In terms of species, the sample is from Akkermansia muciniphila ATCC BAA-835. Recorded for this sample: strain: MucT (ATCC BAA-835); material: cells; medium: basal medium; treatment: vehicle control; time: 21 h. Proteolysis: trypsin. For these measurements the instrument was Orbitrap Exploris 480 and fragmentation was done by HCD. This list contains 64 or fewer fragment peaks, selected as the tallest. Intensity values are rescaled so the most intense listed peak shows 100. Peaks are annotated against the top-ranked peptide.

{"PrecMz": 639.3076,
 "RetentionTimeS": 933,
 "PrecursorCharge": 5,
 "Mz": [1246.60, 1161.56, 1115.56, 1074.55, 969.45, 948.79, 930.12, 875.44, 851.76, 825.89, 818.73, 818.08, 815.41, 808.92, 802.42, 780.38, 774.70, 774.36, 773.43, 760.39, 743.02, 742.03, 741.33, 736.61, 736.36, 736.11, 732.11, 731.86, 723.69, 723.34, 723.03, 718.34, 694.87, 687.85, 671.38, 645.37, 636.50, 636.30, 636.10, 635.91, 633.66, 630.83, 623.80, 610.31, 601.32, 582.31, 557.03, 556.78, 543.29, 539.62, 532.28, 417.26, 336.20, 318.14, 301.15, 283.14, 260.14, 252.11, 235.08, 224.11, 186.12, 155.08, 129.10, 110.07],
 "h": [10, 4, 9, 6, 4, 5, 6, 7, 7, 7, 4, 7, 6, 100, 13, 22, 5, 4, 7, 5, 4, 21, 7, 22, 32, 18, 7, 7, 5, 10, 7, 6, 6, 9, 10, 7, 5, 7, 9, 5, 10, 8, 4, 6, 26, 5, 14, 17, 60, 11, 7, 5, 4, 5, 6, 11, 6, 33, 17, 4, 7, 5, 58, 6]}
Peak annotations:
y3 +KNR: 417.26
y4 +D: 532.28
y5 +L: 645.37
y6 +Q: 773.43
y10²⁺: 610.31
y18³⁺: 723.03
y19³⁺ +G: 742.03
y20³⁺ +D: 780.38
y21³⁺ +L: 818.08
y23³⁺ +AT: 875.44
y25³⁺ +GY: 948.79
b2 +NH: 252.11
b7: 741.33
b9 +LD: 969.45
b21³⁺: 774.36
y9-NH3: 1115.56
b2-NH3: 235.08
a2: 224.11
precursor-NH3⁵⁺: 635.91
internal PGY: 318.14
imm(H): 110.07
Candidates, best first: {"NHPGYATLDGPEDRGKHQSEMVQLDKNR": 0.90}
Mods: none
Formula: C133H210N44O46S
Theoretical neutral mass: 3191.5167 Da
Precursor error: -4.7 ppm
Protein: exo-alpha-sialidase (Amuc_1547, B2ULI1)
Taxon: Akkermansia muciniphila
Stretches of unproven order: N1-H2, G4-Y5, A6-T7, P11-Q18, S19-M21, K26-R28
Looks chimeric with: DGKPMKVEMVMKPSPSR (3+), giving b3 301.15, y5 543.29, y6 671.38, y7 802.42, b11 1246.60